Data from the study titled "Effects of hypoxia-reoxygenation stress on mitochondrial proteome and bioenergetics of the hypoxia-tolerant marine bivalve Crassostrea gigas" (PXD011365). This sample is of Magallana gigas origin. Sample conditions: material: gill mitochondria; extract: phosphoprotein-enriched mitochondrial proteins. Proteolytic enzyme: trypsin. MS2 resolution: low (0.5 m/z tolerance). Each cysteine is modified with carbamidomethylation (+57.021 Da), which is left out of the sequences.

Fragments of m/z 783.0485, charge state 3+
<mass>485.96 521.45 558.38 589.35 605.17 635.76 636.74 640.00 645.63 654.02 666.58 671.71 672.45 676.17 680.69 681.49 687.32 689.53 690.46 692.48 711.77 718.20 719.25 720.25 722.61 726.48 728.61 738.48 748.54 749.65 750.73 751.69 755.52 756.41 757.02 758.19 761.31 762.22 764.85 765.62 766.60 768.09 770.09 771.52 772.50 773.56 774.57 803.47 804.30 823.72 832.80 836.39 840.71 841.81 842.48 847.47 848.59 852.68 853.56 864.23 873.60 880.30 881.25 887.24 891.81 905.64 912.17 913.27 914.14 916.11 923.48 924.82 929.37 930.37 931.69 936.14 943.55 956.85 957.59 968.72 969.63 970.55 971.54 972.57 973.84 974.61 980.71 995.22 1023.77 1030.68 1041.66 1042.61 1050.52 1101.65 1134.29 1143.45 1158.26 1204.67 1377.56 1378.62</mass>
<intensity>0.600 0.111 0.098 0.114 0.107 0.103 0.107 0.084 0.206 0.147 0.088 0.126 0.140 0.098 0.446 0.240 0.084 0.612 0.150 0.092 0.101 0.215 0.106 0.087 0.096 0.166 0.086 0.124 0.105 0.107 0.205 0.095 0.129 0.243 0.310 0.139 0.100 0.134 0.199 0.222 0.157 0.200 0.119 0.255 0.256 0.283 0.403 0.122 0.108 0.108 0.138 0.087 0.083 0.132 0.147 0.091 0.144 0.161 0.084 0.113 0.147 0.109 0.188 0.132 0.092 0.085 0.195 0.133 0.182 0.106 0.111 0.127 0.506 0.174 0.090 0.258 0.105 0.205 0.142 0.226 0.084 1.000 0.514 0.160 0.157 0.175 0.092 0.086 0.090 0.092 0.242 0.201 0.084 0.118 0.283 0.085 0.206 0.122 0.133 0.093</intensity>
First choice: GDNNSVDDRGLYAPGQLWLEK
Probability: 0.99
Mods: none | Mass error: -0.2 ppm | Bond coverage: 6 of 20 | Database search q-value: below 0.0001 | Neutral mass: 2346.124 Da
Assignments:
| m/z | ion |
|---|---|
| 873.60 | y7 |
| 970.55 | y8 |
| 485.96 | y8^2 |
| 1041.66 | y9 |
| 1204.67 | y10 |
| 823.72 | y14^2 |
| 881.25 | y15^2 |
| 1143.45 | b11 |
| 654.02 | b12^2 |
| 1377.56 | b13 |
| 689.53 | b13^2 |
| 680.69 | b13-18^2 or b13-17^2 |
| 971.54 | y8 iso1 |
| 1042.61 | y9 iso1 |
| 1378.62 | b13 iso1 |